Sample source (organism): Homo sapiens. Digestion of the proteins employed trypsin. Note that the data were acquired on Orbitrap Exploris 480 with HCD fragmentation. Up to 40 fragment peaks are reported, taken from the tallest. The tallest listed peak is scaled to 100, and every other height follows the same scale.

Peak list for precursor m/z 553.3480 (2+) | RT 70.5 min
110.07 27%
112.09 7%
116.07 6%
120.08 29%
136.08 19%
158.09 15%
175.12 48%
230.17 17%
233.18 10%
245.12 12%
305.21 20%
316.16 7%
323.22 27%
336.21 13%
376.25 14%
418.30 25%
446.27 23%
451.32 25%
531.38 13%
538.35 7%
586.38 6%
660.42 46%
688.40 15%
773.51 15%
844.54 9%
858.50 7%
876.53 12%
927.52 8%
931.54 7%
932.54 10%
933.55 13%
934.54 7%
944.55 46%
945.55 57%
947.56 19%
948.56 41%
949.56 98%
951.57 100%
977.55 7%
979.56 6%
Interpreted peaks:
y1 +R	175.12
y4 +IAS	446.27
y6 +IE	688.40
b1 +(tmtpro)-L	418.30
b2 +I	531.38
b3 +E	660.42
b4 +I	773.51
b5 +A	844.54
y1-17	158.09
y2-17	245.12
y3-17	316.16
immonium R-17	112.09
tag ion	305.21
Possible peptides:
* (tmtpro)-LIEIASR - 0.65
* (tmtpro)-LLELASR - 0.30